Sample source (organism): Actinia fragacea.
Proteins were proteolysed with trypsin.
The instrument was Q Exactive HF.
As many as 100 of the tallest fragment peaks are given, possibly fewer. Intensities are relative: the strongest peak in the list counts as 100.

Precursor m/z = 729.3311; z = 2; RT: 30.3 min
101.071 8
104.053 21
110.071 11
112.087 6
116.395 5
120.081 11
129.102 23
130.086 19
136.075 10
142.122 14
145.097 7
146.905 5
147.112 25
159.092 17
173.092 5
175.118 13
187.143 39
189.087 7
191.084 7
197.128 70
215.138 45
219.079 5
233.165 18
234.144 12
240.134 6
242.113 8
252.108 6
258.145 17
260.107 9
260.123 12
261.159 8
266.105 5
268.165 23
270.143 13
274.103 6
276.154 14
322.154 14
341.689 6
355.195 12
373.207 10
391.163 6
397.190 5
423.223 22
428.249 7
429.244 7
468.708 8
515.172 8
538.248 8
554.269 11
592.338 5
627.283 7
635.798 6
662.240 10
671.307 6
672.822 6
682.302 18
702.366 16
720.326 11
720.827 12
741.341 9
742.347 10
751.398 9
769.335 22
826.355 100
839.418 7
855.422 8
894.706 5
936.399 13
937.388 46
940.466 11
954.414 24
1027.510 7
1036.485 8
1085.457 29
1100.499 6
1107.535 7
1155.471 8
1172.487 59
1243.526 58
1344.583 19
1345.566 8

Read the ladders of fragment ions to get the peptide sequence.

The precursor ion at m/z 729.3311 carries charge 2+, so its neutral mass is 1456.648 Da.

The y series is read from the C-terminus and starts from water plus a proton (19.018):
y1 147.112: +128.094 = K
y2 276.154: +129.042 = E
y3 423.223: +147.069 = F
y4 538.248: +115.025 = D
y6 682.302: +144.054 = a mass that would fit G + S
y7 769.335: +87.033 = S
y8 826.355: +57.020 = G
y9 954.414: +128.059 = Q
y10 1085.457: +131.043 = M
y11 1172.487: +87.030 = S
y12 1243.526: +71.039 = A
y13 1344.583: +101.057 = T
From the end of the y ladder to the whole peptide (MH+): 113.07 = L/I

b ions read from the N-terminal end; the starting point is a proton (1.007):
b2 215.138: +214.131 = a mass that would fit L/I + T
b4 373.207: +158.069 = a mass that would fit A + S, or G + T

Reading, N- to C-terminus: LTASMQGS(144.054 Da)DFEK (unresolved stretches are given as masses). L is written for L/I.

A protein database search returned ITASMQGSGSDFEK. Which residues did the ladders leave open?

GS weighs 144.053, for the gap of 144.054.
Its calculated mass is 1456.650 Da, and the precursor gives 1456.648.

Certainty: 0.99
Peak assignments: y1 +K at 147.112, y2 +E at 276.154, y3 +F at 423.223, y4 +D at 538.248, y6 +GS at 682.302, y7 +S at 769.335, y8 +G at 826.355, y9 +Q at 954.414, y10 +M at 1085.457, y11 +S at 1172.487, y12 +A at 1243.526, y13 +T at 1344.583, b2 +IT at 215.138, b4 +AS at 373.207, y1-H2O at 129.102, y1-NH3 at 130.086, y2-H2O at 258.145, y9-H2O at 936.399, y9-NH3 at 937.388, y9-H2O^2 at 468.708, b2-H2O at 197.128, b3-H2O at 268.165, b4-H2O at 355.195, a2 at 187.143, parent-H2O^2 at 720.326, TA-CO internal at 145.097, TA internal at 173.092, SM-CO internal at 191.084, SM internal at 219.079, TAS-H2O internal at 242.113, MQ internal at 260.107, TAS internal at 260.123, TASM internal at 391.163, Imm-Q at 101.071, Imm-M at 104.053, Imm-F at 120.081, parent-H2O^2 isotope at 720.827